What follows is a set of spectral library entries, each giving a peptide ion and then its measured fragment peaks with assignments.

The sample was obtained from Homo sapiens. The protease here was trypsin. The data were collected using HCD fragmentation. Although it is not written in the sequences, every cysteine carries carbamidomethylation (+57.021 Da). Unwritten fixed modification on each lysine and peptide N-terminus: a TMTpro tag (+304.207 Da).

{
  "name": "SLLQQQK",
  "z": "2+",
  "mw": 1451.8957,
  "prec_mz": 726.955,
  "m_z": [110.071,112.087,113.641,120.081,135.589,158.092,175.119,181.060,191.117,227.746,227.759,230.171,232.178,233.181,255.145,258.923,272.171,279.045,305.215,322.187,343.160,366.795,376.251,383.349,388.288,392.248,418.302,451.320,477.333,484.788,485.190,487.321,489.337,492.263,499.298,505.332,533.819,548.374,550.557,579.378,618.414,674.358,684.398,690.410,707.438,711.949,740.760,746.473,835.493,874.530,948.580,1002.588,1216.258,1259.524,1290.785,1291.769,1292.762,1296.384],
  "rel": [292,142,133,154,139,168,632,132,123,304,244,332,184,461,412,130,178,134,623,134,305,134,267,125,182,485,168,699,128,198,158,163,175,134,752,438,184,172,133,280,408,136,419,223,369,157,135,422,284,328,176,261,153,144,274,830,1000,148],
  "label": ["","","","","","","","","","","","","","","","","","","whole tag","","","","","","","b1","","y1","a2","","","b2-18","","","","b2","","","","y2","b3","","","y3-17","y3","","","b4","y4","b5","y5","b6","","","","","",""]
}
Estimated confidence: very high, 99%

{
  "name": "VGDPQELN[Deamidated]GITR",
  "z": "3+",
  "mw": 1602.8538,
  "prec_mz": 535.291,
  "m_z": [110.071,115.086,116.071,120.081,143.117,144.076,158.092,159.113,175.119,188.648,197.128,198.123,215.139,226.118,230.171,233.181,258.109,258.144,259.139,272.165,276.166,286.139,286.162,305.215,310.139,320.673,323.225,329.678,338.134,355.161,356.210,376.289,379.211,404.283,406.263,418.299,434.258,446.271,451.320,461.305,478.332,504.348,506.257,507.310,523.275,530.327,548.301,561.297,571.324,575.329,576.332,644.395,673.384,674.381,679.355,747.394,785.413,801.443,803.423,896.445,913.464,914.456,930.487,931.483],
  "rel": [216,272,19,82,21,20,29,18,124,22,28,24,24,170,22,19,23,18,87,22,52,30,64,57,21,42,20,47,41,36,21,27,17,95,37,33,100,369,69,92,22,26,26,20,21,26,27,229,18,31,1000,23,47,226,18,25,52,47,234,32,20,104,26,49],
  "label": ["","","","","","","y1-17","","y1","","internal IT-18","internal PQ-28","internal IT","internal PQ","","","internal QE","","y2-17","","y2","internal LN[Deamidated]G","","whole tag","","","","","","internal PQE","","a1","","b1","","","","y4","","b2","","","y9-17^2","","","","","y5","","","b3","","b4","y6","","","y7-18","b5","y7","","b6-17","y8-17","b6","y8"]
}
Estimated confidence: very high, 99%

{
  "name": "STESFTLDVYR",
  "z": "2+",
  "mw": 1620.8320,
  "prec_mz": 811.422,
  "m_z": [110.071,116.071,120.081,136.076,158.092,163.082,175.119,227.102,227.746,230.170,232.179,233.181,305.214,321.155,330.167,338.181,356.146,388.289,392.248,418.299,437.250,451.320,479.746,493.294,535.249,553.281,584.798,593.340,622.336,683.297,691.355,697.397,709.365,802.916,856.440,857.438,914.472,916.540,939.471,957.481,958.485,1000.509,1001.510,1130.554,1185.595,1186.596,1231.597,1318.633,1390.666,1417.695,1418.687,1422.696,1423.701,1428.672,1443.690,1444.675,1448.699,1449.704,1460.709,1461.702,1465.713,1466.711,1467.719,1491.708],
  "rel": [207,72,116,140,90,52,728,58,93,162,58,107,253,190,64,89,58,64,101,123,1000,122,60,62,80,65,51,91,154,54,66,278,137,116,81,117,69,59,65,100,106,95,272,94,121,305,124,62,72,65,77,71,119,54,112,174,157,161,262,948,428,623,824,57],
  "label": ["","","imm F","imm Y","y1-17","","y1","","","","","","whole tag","y2-17","internal TLD","y2","","","b1","","y3","","","b2","y4-17","","","","b3","","b4-18","","b4","p-17^2","b5","","","","b6-18","b6","b6 isotope","y8","","","b8","","","","","","","","","","","","","","","","","","",""]
}
Estimated confidence: very high, 99%